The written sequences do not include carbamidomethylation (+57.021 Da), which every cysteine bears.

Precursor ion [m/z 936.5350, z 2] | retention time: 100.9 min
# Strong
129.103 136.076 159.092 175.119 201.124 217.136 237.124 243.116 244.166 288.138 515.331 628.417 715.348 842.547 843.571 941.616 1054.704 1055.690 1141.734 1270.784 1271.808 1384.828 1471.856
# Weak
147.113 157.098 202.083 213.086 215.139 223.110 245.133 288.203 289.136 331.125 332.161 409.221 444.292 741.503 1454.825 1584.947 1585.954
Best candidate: GVMISNESIVTLIAGVIR (very strong)
Elemental formula: C82H146N22O25S
Calculated monoisotopic mass: 1871.0550 Da
Mass error: +0.2 ppm
Intensity explained: 71%
Precursor neutral mass: 1871.055 Da
Fragment matches:
a2	129.10
b2	157.10
y1	175.12
int IS	201.12
int SN	202.08
int TL	215.14
int MI-CO	217.14
int MI	245.13
b3	288.14
y2	288.20
int SNE	331.13
y4	444.29
y5	515.33
y6	628.42
y7	741.50
y8	842.55
y9	941.62
y10	1054.70
y11	1141.73
y12	1270.78
y13	1384.83
y14-NH3	1454.83
y14	1471.86
y15	1584.95
y15 isotope	1585.95

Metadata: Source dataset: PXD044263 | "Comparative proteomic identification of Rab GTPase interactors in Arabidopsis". The sample was prepared from Arabidopsis thaliana. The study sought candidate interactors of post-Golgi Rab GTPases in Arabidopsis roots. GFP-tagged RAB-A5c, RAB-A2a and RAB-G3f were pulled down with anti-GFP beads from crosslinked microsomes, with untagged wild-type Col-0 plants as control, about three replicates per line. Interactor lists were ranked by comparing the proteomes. Sample conditions: strain: Col-0; material: roots; treatment: naphthyl acetic acid; dose: 5 µM; time: 3 days after treatment (17 days growth); medium: 0.3x Murashige and Skoog, 1% sucrose, liquid; extract: anti-GFP co-immunoprecipitation of crosslinked microsomes. The proteins were cleaved with trypsin. Acquisition was done on Q Exactive.